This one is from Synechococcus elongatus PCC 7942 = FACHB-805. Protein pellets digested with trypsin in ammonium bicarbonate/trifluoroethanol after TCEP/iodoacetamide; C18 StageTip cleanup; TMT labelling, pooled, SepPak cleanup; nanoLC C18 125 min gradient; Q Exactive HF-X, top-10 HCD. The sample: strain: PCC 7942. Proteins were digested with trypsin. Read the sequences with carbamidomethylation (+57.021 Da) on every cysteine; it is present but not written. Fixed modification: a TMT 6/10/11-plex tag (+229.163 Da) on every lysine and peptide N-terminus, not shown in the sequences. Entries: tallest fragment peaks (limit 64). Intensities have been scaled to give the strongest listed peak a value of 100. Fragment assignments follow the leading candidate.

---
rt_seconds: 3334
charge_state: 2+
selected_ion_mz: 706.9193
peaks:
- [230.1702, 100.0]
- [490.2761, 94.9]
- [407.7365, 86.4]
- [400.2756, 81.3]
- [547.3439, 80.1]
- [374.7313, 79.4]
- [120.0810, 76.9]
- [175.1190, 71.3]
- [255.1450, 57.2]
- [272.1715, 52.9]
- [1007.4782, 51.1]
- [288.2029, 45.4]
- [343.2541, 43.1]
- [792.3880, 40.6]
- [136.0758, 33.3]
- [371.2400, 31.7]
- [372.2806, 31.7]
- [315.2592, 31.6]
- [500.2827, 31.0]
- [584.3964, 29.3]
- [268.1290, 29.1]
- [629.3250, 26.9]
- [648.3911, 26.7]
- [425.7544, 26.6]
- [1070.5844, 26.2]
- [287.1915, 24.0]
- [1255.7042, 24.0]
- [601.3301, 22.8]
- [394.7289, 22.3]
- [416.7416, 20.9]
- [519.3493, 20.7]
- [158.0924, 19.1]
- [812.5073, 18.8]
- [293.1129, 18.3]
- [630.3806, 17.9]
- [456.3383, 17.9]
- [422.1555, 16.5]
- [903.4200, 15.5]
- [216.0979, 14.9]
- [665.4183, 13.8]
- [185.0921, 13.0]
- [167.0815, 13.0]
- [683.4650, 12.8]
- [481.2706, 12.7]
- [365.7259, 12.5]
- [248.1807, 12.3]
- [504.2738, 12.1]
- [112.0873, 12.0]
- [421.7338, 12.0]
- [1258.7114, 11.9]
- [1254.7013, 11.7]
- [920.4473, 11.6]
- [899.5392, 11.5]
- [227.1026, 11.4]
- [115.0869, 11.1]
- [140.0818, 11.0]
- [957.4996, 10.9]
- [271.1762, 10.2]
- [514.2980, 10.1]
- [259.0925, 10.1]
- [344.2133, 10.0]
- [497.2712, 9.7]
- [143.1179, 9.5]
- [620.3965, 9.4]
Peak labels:
* 230.17 = cleaved tag
* 175.12 = y1
* 288.20 = y2
* 343.25 = b1
* 315.26 = a1
* 584.40 = b3
* 1070.58 = y9
* 601.33 = y5
* 158.09 = y1-NH3
* 812.51 = b5
* 456.34 = b2
* 683.47 = b4
* 112.09 = immonium R-NH3
* 899.54 = b6
* 957.50 = y8
* 271.18 = y2-NH3
* 514.30 = y4
* 497.27 = y4-NH3
Ranked matches:
1) IIQVESPELR	99%
Molecular formula: C60[13C]4H110N15[15N]O19 | Calculated monoisotopic mass: 1411.8238 Da | Bond coverage: 8 of 9 | Organism: Synechococcus elongatus